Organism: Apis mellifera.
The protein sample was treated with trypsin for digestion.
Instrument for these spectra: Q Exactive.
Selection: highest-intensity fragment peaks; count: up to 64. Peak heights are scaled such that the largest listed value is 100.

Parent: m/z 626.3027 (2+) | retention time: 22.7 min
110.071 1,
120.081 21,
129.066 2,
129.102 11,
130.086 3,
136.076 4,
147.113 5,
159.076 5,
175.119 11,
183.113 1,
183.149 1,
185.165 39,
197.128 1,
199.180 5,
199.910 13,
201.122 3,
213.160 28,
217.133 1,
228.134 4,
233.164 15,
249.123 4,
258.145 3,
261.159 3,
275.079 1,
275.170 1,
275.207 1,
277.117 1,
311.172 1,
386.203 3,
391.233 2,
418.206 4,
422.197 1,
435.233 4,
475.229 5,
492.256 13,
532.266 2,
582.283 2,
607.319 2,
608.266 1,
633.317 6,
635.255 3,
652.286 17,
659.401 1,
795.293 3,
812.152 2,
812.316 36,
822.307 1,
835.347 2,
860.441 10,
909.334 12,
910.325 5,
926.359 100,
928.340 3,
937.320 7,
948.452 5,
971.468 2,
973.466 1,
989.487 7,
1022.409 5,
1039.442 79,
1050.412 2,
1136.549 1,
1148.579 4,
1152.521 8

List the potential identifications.
VLINC[+57.0215]C[+57.0215]GPYR, probability 0.99

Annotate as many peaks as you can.
  175.12 y(1)+
  435.23 y(3)+
  492.26 y(4)+
  652.29 y(5)+
  812.32 y(6)+
  926.36 y(7)+
  1039.44 y(8)+
  1152.52 y(9)+
  213.16 b(2)+
  418.21 y(3)-NH3+
  475.23 y(4)-NH3+
  635.26 y(5)-NH3+
  795.29 y(6)-NH3+
  909.33 y(7)-NH3+
  1022.41 y(8)-NH3+
  185.17 a(2)+
  228.13 internal IN
  275.08 internal NC[+57.0215]
  136.08 Imm-Y

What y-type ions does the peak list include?
y1, y3, y4, y5, y6, y7, y8 and y9.

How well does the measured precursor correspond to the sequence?
The calculated m/z is 626.3023, so the error is +0.7 ppm.

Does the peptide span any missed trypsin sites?
No, none.

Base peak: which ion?
What appears at m/z 926.359 is y(7)+, namely the last 7 residues (NCCGPYR), charge 1+.